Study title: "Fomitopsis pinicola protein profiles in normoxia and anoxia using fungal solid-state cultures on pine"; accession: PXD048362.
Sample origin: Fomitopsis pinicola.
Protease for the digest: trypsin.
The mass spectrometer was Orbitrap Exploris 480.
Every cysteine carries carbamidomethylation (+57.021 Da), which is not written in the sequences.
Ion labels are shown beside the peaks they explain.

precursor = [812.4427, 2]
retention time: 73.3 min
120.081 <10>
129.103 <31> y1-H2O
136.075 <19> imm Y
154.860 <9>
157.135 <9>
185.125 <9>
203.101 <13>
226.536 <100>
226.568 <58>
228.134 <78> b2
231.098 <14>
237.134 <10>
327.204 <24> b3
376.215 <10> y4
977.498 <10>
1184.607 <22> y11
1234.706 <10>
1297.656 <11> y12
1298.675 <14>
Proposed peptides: {"LNVLGLM[+15.9949]NTYIASAK": 0.90}
Molecular formula: C72H122N18O22S | Calculated mass: 1622.8702 Da | Precursor mass error: +0.4 ppm | Intensity explained: 42% | Backbone bonds with an ion: 4 of 14